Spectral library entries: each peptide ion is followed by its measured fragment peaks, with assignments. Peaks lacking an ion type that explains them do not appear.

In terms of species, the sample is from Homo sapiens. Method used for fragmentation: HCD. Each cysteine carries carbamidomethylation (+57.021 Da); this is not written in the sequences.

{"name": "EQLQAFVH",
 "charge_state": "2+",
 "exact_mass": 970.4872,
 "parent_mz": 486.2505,
 "mz_array": [110.072, 120.081, 156.077, 240.098, 241.080, 242.150, 255.145, 258.108, 313.187, 347.170, 353.181, 402.213, 473.250, 584.283, 601.309, 714.393],
 "intensity_array": [21, 10, 100, 62, 15, 24, 41, 23, 8, 11, 28, 28, 47, 44, 18, 28],
 "annotation": ["imm H", "imm F", "y1", "b2-H2O", "b2-NH3", "QL internal", "y2", "b2", "LQA internal", "QAF internal", "b3-H2O", "y3", "y4", "y5-NH3", "y5", "y6"]}
Estimated confidence: firm, 99%

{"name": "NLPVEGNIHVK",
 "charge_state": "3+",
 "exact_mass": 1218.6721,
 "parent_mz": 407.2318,
 "mz_array": [110.071, 129.102, 130.086, 147.113, 169.134, 197.129, 200.140, 201.124, 209.140, 228.134, 229.118, 237.135, 246.181, 326.172, 331.523, 365.192, 383.241, 389.714, 448.250, 496.325, 496.781, 667.388, 778.417, 796.431, 895.498],
 "intensity_array": [15, 5, 3, 9, 62, 21, 100, 4, 5, 10, 3, 6, 4, 5, 15, 3, 19, 4, 3, 3, 12, 26, 11, 47, 23],
 "annotation": ["imm H", "y1-H2O", "y1-NH3", "y1", "PV-CO internal", "PV internal", "a2", "VE-CO internal", "HV-CO internal", "b2", "VE internal", "HV internal", "y2", "PVE internal", "y9+++", "NIH internal", "y3", "y7-H2O++", "y8++", "y4", "y9++", "y6", "y7-H2O", "y7", "y8"]}
Estimated confidence: firm, 99%